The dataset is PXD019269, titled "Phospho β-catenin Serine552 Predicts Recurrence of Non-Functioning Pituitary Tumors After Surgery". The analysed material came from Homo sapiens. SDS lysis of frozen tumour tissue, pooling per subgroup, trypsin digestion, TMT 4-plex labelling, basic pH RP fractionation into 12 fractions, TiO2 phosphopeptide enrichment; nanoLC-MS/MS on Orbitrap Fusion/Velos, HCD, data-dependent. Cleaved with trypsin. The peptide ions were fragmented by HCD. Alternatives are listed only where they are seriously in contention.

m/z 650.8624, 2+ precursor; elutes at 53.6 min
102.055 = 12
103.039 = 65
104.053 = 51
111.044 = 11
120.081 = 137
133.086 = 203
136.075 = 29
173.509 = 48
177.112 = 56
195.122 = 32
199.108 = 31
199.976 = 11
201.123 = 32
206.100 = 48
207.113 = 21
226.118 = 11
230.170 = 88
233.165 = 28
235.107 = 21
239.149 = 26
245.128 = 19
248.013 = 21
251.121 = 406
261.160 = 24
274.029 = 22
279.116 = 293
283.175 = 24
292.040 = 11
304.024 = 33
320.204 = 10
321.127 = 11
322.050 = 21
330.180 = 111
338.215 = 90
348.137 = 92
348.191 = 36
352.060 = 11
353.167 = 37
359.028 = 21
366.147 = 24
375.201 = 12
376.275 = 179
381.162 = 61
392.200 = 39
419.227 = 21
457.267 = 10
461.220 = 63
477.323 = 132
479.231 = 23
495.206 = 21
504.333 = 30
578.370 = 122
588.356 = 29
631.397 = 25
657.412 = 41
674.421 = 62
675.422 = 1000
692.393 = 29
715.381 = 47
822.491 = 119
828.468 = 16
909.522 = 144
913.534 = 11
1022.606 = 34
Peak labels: [(376.275, "y(1) +K[TMT6plex]"), (477.323, "y(2) +T"), (578.370, "y(3) +T"), (675.422, "y(4) +P"), (338.215, "y(4)^2"), (822.491, "y(5) +F"), (909.522, "y(6) +S"), (1022.606, "y(7) +L"), (279.116, "b(2) +MF"), (392.200, "b(3) +L"), (479.231, "b(4) +S"), (657.412, "y(4)-H2O"), (461.220, "b(4)-H2O"), (251.121, "a(2)"), (199.108, "internal PT"), (201.123, "internal LS"), (207.113, "internal SF-CO"), (233.165, "internal FL-CO"), (235.107, "internal SF"), (245.128, "internal FP"), (261.160, "internal FL"), (330.180, "internal FLS-H2O"), (348.191, "internal FLS"), (104.053, "immonium M"), (120.081, "immonium F"), (230.170, "whole tag")]
Peptide: MFLSFPTTK[TMT6plex]
Estimated confidence: near certain
Modifications: a TMT 6/10/11-plex tag on K9
Theoretical neutral mass: 1299.7100 Da
Precursor error: +0.2 ppm
Share of listed intensity explained: 72%
Residues the ladder does not order: M1-F2